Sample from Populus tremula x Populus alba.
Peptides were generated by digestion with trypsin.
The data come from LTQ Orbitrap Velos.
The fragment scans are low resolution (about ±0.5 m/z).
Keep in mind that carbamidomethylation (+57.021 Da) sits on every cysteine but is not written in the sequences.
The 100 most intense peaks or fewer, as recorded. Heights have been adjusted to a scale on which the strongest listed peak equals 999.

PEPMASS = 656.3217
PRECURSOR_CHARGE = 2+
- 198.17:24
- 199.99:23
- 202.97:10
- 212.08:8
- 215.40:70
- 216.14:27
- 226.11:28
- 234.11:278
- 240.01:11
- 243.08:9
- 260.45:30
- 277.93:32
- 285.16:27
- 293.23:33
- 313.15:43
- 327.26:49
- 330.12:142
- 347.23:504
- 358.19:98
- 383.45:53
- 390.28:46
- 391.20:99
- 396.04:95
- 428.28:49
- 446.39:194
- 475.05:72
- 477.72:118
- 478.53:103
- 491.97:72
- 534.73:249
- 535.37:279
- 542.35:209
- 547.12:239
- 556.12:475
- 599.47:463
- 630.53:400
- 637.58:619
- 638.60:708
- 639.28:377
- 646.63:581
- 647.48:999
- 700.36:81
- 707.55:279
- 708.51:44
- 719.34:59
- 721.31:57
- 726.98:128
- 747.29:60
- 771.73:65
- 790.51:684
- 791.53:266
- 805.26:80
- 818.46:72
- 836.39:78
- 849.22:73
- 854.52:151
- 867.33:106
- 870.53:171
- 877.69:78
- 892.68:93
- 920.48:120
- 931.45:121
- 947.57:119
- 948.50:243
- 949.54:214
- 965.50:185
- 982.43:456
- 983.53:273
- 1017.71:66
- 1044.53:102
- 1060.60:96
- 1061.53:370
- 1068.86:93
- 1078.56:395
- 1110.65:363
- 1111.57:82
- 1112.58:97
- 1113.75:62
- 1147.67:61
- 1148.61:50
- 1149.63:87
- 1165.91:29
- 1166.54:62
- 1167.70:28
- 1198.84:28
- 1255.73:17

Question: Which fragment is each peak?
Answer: y_2-H2O (216.14); y_2 (234.11); b_3-NH3 (313.15); b_3 (330.12); y_3 (347.23); y_4 (446.39); y_8++ (491.97); y_9++ (556.12); y_10++ (599.47); p-H2O++ (647.48); y_6 (707.55); y_6 M+1 (708.51); b_6 (719.34); y_7-H2O (836.39); y_7 (854.52); b_8-H2O (947.57); b_8-NH3 (948.50); b_8 (965.50); y_8 (982.43); y_8 M+1 (983.53); b_9-H2O (1060.60); b_9-NH3 (1061.53); b_9 (1078.56); y_9 (1110.65); y_9 M+1 (1111.57); b_10-H2O (1147.67)

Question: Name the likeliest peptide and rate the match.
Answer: NSQQM[+15.9949]NFVISK, almost certain, 99%

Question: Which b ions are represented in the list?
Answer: b3, b6, b8 and b9.

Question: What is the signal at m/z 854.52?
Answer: m/z: 854.52 | Ion: y_7 | Description: the last 7 residues (MNFVISK), charge 1+